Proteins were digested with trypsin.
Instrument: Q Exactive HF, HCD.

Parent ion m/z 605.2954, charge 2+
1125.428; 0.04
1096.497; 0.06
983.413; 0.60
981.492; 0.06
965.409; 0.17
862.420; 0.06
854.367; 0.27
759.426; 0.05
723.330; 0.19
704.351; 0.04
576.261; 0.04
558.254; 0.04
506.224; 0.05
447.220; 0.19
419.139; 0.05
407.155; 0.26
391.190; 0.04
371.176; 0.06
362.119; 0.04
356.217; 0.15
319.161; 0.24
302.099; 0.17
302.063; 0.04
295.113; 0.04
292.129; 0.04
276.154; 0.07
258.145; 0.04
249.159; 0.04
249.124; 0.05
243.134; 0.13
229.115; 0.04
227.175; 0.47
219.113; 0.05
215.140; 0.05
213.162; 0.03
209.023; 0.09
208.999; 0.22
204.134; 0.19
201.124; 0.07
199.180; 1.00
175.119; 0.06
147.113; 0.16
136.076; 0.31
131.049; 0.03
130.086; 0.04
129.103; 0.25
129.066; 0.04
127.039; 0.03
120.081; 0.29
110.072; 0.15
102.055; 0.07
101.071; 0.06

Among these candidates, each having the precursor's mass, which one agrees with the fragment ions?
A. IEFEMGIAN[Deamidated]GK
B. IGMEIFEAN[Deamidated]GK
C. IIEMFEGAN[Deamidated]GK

Answer C: IIEMFEGAN[Deamidated]GK.

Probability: 99%
Fragment assignments:
101.071: internal GA-CO
102.055: imm E
120.081: imm F
129.066: internal GA
129.103: y1-H2O
130.086: y1-NH3
147.113: y1
199.180: a2
204.134: y2
215.140: internal IE-CO
227.175: b2
243.134: internal IE
319.161: y3
356.217: b3
447.220: y5
558.254: y6-H2O
576.261: y6
723.330: y7
854.367: y8
965.409: y9-H2O
983.413: y9
1096.497: y10